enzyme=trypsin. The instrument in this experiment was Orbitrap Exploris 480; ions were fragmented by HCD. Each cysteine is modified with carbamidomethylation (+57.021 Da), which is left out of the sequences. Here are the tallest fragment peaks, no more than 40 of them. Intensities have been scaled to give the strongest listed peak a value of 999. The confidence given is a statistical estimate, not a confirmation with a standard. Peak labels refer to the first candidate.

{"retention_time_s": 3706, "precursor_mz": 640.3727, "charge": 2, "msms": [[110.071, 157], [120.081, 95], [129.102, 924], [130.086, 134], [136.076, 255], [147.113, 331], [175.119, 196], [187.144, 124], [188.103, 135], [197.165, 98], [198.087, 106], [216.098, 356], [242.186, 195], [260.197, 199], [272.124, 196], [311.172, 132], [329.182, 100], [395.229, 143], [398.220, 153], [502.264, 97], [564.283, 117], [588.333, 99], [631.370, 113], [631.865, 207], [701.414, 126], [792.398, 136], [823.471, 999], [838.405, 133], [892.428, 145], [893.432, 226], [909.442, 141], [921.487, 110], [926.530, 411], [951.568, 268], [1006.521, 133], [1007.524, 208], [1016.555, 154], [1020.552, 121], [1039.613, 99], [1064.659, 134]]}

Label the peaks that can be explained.
120.081	imm F
129.102	y1-H2O
130.086	y1-NH3
136.076	imm Y
147.113	y1
188.103	a2
198.087	b2-H2O
216.098	b2
242.186	y2-H2O
260.197	y2
311.172	b3-H2O
329.182	b3
502.264	b9-NH3^2
564.283	internal PFYGV
631.370	precursor-H2O^2
631.865	precursor-NH3^2
823.471	y7
921.487	b8
951.568	y8
1020.552	b9
1064.659	y9

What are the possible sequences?
NTLKPFYGVLK, probability 0.99